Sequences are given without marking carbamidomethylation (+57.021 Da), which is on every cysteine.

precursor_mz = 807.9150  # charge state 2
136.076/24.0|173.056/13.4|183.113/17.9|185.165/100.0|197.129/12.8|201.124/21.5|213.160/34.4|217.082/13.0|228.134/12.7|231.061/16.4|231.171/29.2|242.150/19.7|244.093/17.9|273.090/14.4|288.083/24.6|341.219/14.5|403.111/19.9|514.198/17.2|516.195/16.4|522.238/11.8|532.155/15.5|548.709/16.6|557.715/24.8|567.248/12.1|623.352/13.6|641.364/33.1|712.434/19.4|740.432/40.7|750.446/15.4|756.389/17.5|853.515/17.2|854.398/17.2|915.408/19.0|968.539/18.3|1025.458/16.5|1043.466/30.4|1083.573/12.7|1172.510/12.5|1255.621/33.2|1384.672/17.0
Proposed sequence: VLQDKGVLDDGDEVL
ID confidence: 0.99
Other possibilities: none found
Modified residues: none | Formula: C69H115N17O27 | Explained intensity: 58% | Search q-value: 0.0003 | From protein: SNU (Yeast Small NUclear ribonucleoprotein associated) homolog (snu-66, O01524) | Residues: 219-233 | Residues the ladder does not order: V1-L2, D4-G6, G11-D12, V14-L15
Explained peaks: y2 (231.171); b2 (213.160); b3 (341.219); b6 (641.364); b7 (740.432); b8 (853.515); b9 (968.539); b10 (1083.573); b12 (1255.621); b13 (1384.672); b6-H2O (623.352); a2 (185.165); a7 (712.434); internal DG (173.056); internal DD (231.061); internal LQ (242.150); internal QD (244.093); internal DDG (288.083); internal DDGD (403.111)

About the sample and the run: Taxon: Caenorhabditis elegans. The sample: strain: syp-4::ha(ie29); gfp::cosa-1(meIs8); genotype: HA-tagged SYP-4, GFP-tagged COSA-1; material: meiotic nuclei from germline; time: young adult (48 hours after L1); medium: peptone-enriched nematode growth medium with E. coli OP50; treatment: bait: anti-HA antibody (SYP-4::HA); extract: anti-HA immunoprecipitation, in-gel digestion. The peptides result from digestion with chymotrypsin.